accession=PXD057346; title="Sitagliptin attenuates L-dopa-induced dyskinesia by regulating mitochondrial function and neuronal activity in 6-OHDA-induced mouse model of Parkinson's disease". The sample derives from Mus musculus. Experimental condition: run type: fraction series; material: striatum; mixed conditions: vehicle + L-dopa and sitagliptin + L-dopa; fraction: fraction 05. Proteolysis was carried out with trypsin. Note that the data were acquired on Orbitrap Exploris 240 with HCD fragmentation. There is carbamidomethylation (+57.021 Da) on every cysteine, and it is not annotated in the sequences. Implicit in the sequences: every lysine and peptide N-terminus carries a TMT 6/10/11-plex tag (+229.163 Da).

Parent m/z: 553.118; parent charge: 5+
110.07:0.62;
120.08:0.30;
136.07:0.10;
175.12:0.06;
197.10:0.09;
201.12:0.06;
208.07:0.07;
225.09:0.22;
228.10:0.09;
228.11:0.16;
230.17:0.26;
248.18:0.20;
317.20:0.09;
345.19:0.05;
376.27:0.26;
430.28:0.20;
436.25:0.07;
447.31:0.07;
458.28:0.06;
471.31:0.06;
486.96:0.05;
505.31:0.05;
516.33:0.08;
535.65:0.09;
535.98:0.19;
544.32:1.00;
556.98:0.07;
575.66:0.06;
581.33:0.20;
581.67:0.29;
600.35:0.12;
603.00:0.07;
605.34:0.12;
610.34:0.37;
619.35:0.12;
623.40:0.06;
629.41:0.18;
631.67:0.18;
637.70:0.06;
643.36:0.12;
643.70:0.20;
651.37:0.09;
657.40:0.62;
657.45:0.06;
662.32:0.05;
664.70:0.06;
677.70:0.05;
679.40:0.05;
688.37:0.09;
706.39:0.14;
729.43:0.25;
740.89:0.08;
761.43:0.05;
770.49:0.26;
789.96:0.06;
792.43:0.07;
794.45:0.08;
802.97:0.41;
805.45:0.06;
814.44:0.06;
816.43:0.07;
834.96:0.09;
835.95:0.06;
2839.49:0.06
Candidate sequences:
1. SLNLLVSHFM[Oxidation]ENERLKK 99%
Mods: oxidation on M10
Formula: C115[13C]12H212N29[15N]3O33S
Calculated mass: 2760.5929 Da
Intensity explained: 56%
Bond coverage: 10 of 16
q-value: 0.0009
Taxon: Mus musculus
Measured neutral mass: 2760.554 Da
Order not fixed by the main ion series: S7-H8, M10-E11, N12-K16
Peaks accounted for: 110.07 Imm-H | 120.08 Imm-F | 197.10 int(SH-28) | 225.09 int(SH) | 230.17 intact tag | 317.20 b1 | 376.27 y1 | 430.28 b2 | 516.33 a3 | 544.32 b3 | 556.98 y9(3+) | 623.40 y6(2+) | 629.41 a4 | 631.67 y11(3+) | 657.40 b4 | 664.70 y12(3+) | 679.40 y7-17(2+) | 729.43 y8-64(2+) | 761.43 y8(2+) | 770.49 b5 | 802.97 y9-64(2+) | 834.96 y9(2+)